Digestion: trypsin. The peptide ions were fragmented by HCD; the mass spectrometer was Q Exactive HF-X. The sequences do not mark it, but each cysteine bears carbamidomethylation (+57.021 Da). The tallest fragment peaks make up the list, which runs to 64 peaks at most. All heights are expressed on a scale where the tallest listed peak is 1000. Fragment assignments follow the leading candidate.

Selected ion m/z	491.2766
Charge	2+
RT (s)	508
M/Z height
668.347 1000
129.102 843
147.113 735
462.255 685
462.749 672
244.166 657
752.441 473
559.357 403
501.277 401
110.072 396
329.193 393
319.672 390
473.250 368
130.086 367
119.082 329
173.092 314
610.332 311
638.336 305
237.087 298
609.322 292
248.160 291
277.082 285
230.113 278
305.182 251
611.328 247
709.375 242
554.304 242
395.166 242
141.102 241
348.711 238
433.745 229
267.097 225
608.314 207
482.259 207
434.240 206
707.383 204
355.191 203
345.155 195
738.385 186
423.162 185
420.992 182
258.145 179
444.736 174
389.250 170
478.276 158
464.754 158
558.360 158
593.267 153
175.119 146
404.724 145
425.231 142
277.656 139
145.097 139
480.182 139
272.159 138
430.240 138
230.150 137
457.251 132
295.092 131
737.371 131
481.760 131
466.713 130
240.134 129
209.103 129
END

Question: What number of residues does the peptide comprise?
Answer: It has 9 residues.

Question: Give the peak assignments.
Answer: 110.072 (imm. H), 129.102 (y1-H2O), 130.086 (y1-NH3), 147.113 (y1), 230.113 (b2), 244.166 (y4^2), 258.145 (y2-NH3), 558.360 (y5), 608.314 (b6), 707.383 (b7), 752.441 (y7)

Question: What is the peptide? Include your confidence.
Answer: TQGHALVQK - almost certain, 99%

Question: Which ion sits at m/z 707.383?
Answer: The ion observed at m/z 707.383 is b7. It represents the first 7 residues (TQGHALV), charge 1+.

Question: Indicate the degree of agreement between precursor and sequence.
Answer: -1.7 ppm, based on a calculated m/z of 491.2774.

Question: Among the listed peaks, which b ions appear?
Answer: b2, b6 and b7.

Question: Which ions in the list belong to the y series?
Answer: y1, y4, y5 and y7.